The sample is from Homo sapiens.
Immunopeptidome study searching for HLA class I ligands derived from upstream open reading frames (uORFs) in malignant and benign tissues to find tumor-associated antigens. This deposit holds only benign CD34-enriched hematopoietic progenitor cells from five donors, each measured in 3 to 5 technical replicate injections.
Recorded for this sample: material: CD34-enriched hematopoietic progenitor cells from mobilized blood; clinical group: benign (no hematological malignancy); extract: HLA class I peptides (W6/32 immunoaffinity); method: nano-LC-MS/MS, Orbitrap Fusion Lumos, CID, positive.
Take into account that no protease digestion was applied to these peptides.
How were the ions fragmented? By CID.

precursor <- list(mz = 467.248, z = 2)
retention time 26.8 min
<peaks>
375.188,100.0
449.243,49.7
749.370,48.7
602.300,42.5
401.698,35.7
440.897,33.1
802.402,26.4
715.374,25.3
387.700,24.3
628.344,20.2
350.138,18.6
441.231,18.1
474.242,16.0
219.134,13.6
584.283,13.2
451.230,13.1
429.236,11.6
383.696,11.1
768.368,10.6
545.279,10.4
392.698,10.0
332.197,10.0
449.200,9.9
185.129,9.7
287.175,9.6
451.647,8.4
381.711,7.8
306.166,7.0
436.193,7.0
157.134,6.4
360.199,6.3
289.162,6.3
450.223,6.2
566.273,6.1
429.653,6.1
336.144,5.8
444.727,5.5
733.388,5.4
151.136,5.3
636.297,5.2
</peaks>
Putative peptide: ALFGANANR [very high]
Monoisotopic mass: 932.4828 Da | Matched intensity: 37% | Cleavages seen: 6 of 8 | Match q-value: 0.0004 | From protein: V-type proton ATPase subunit E 1 (ATP6V1E1, P36543) | Species: Homo sapiens | Order taken from the database: A1-L2, N8-R9
Assigned peaks: 375.188 = y7 2+ | 749.370 = y7 | 602.300 = y6 | 474.242 = y4 | 545.279 = y5 | 332.197 = b3 | 185.129 = b2 | 157.134 = a2 | 360.199 = y3 | 289.162 = y2